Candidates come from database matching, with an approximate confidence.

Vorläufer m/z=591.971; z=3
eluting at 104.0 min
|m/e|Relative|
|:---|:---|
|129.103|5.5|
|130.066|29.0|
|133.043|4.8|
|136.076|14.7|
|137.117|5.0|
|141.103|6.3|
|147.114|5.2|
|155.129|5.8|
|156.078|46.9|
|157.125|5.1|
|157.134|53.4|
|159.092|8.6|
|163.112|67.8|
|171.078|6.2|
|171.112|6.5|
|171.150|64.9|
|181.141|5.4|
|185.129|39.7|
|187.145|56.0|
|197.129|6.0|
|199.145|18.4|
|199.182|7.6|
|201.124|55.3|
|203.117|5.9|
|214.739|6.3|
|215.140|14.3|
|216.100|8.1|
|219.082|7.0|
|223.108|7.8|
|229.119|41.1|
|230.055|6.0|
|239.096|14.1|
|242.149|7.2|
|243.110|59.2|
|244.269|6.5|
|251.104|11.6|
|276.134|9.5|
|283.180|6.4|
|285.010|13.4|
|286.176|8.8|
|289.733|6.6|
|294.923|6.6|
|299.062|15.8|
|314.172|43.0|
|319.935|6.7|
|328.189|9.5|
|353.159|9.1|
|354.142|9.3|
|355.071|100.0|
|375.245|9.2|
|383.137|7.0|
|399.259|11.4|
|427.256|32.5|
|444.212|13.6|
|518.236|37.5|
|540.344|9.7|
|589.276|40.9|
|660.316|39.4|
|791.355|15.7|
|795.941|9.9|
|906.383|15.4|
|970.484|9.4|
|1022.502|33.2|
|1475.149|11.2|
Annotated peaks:
156.08 → y1 +H
243.11 → y2 +S
518.24 → y4 +FQ
589.28 → y5 +A
660.32 → y6 +A
791.36 → y7 +M
906.38 → y8 +D
199.15 → b2 +VV
314.17 → b3 +D
427.26 → b4 +L
540.34 → b5 +I
353.16 → y3-H2O
354.14 → y3-NH3
171.15 → a2
286.18 → a3
399.26 → a4
328.19 → VDL internal
444.21 → TNLD internal
Matches:
1. VVDLITNLDMAAFQSH, probability 99%
Modified residues: none; Monoisotopic mass: 1772.8767 Da; Explained intensity: 39%; Bonds covered: 11 of 15; Protein match: E3 ubiquitin-protein ligase HUWE1 (HUWE1, Q7Z6Z7); Protein positions: 435-450; Stretches of unproven order: T6-L8, F13-Q14

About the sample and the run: The sample originates from Homo sapiens. The sample: material: cultured cells; fraction: HILIC fraction 07. The fragments were produced by HCD.